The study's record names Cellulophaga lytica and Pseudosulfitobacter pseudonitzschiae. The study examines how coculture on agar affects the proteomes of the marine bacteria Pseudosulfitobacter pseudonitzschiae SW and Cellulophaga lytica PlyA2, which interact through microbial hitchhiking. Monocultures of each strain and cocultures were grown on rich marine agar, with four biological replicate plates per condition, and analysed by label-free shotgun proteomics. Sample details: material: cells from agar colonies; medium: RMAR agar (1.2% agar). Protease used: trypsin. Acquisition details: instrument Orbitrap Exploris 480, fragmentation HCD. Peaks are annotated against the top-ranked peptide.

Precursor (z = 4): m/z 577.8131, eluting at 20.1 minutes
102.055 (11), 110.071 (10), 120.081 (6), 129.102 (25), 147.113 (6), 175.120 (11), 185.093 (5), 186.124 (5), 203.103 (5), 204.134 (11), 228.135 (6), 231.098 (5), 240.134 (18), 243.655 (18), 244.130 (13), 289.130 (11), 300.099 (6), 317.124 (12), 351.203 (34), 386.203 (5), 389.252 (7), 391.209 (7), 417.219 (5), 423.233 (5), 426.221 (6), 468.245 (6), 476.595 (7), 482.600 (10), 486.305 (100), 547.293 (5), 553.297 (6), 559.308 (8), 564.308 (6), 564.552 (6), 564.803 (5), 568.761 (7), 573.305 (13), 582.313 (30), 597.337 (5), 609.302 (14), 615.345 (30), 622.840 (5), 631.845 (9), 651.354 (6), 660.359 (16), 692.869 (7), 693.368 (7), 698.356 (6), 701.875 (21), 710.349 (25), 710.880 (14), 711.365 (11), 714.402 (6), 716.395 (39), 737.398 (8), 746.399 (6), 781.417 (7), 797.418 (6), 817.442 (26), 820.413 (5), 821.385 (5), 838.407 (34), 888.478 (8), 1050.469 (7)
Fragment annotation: y1 (175.12) | y3 (389.25) | y4 (486.31) | y4(2+) (243.66) | y5 (615.35) | y6 (716.40) | y7 (817.44) | y8 (888.48) | y11(2+) (573.31) | b3 (386.20) | b8(2+) (426.22) | b11(2+) (582.31) | b12(2+) (631.85) | b13(2+) (660.36) | b14(2+) (710.88) | b15(2+) (746.40) | y3-H2O(2+) (186.12) | y5-H2O (597.34) | y11-H2O(2+) (564.31) | y11-NH3(2+) (564.80) | b2-H2O (240.13) | b3-NH3(2+) (185.09) | b8-H2O(2+) (417.22) | b12-H2O(2+) (622.84) | b13-H2O(2+) (651.35) | b14-H2O(2+) (701.88) | b15-H2O(2+) (737.40) | a1 (102.06) | internal-TT (203.10) | internal-TE (231.10) | Imm-H (110.07)
Best hit: EKQGATVHVVNVGTATTEPTIR, probability 0.99
Modified residues: none
Molecular formula: C98H166N30O34
Explained intensity: 58%
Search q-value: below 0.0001
Protein: Electron transfer flavoprotein subunit beta (Celly_1955, F0RD76)
Protein's organism: Cellulophaga lytica
Precursor neutral mass: 2307.223 Da